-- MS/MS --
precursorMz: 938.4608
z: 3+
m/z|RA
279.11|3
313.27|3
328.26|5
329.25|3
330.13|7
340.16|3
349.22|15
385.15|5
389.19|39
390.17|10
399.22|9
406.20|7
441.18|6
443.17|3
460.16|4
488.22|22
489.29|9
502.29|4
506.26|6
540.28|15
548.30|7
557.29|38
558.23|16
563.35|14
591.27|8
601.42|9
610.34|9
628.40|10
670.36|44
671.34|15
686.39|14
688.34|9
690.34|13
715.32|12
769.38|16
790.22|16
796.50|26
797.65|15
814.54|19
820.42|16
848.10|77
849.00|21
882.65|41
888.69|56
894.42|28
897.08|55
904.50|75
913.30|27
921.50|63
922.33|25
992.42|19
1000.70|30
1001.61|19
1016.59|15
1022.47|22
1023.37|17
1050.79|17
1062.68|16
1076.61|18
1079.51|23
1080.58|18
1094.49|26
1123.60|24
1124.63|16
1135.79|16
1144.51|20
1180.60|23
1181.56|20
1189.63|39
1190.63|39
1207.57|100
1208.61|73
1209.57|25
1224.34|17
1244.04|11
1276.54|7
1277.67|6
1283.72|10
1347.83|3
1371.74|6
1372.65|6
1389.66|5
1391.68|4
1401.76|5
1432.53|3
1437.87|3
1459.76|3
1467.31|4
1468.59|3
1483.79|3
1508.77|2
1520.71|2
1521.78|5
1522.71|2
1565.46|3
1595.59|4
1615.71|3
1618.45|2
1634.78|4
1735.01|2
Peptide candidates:
  DVLAQTSVTTNFNEITNTDE[+57.0215]TITTK 45%
  DVLAQTSVTTNFNEITNTD[+57.0215]ETITTK 25%
These differ only in where the modification sits.
Fragment ions (first sequence):
y3 +TTK 349.22
y5 +TI 563.35
y9 1079.51
y9²⁺ 540.28
y10 +T 1180.60
y17²⁺ 1000.70
y20²⁺ +TSV 1144.51
y22²⁺ +AQ 1244.04
b3 +DVL 328.26
b4 +A 399.22
b6 +QT 628.40
b7 +S 715.32
b8 +V 814.54
b10 +TT 1016.59
b13 +NFN 1391.68
b14 +E 1520.71
b16 +IT 1735.01
b23²⁺ 1283.72
y11-NH3 1276.54
b6-H2O 610.34
b8-H2O 796.50
b15-H2O 1615.71
b22-H2O²⁺ 1224.34
b8-H2O isotope 797.65
y9 isotope 1080.58
y10 isotope 1181.56

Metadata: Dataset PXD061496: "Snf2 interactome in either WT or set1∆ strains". Taxonomy: Saccharomyces cerevisiae. Sample conditions: material: Snf2-GFP affinity purification; extract: GFP nanobody pull-down, in-gel trypsin digest. Proteolytic enzyme: trypsin. Acquired on Orbitrap Fusion. The fragment scans are low resolution (about ±0.5 m/z).